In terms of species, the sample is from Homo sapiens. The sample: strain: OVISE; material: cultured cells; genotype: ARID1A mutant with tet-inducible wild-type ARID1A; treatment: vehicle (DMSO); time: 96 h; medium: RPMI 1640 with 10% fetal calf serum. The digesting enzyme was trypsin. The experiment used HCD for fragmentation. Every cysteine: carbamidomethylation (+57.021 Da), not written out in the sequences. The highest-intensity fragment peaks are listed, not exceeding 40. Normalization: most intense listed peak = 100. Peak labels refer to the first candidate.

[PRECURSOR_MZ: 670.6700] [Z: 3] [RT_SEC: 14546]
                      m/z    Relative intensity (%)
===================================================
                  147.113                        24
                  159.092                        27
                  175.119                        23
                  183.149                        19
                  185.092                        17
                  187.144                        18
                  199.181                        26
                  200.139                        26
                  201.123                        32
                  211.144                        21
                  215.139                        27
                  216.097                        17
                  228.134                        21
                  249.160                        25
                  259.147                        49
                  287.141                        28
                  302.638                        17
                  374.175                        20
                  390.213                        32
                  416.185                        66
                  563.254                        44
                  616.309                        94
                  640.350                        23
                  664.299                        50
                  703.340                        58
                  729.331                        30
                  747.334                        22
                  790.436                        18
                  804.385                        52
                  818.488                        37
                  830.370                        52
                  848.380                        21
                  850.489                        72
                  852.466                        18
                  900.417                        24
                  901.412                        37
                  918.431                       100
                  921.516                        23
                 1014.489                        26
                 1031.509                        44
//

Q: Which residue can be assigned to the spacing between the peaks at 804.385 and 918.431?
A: The spacing of 114.046 matches asparagine (N), whose residue mass is 114.043.

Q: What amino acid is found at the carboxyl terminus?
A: That is lysine (K).

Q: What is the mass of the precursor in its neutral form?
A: The neutral mass is 2008.988 Da, from (m/z − 1.00728) × 3.

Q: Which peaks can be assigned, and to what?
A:
ion	m/z
y1	147.113
y3	390.213
y5	616.309
y6	703.340
y7	804.385
y8	918.431
y9	1031.509
b2	287.141
b3	416.185
b4	563.254
b5	664.299
y8-H2O	900.417
y8-NH3	901.412
y9-NH3	1014.489
b6-H2O	747.334
b7-H2O	848.380
a2	259.147
int SP	185.092
int TL-CO	187.144
int LN-CO	200.139
int TL	215.139
int NT	216.097
int LN	228.134
Imm-W	159.092

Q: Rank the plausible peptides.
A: [+42.0106]-IMEFTTTLLNTSPEGWK
ID confidence: very strong, 99%

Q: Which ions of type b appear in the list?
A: b2, b3, b4 and b5.

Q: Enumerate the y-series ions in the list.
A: y1, y3, y5, y6, y7, y8 and y9.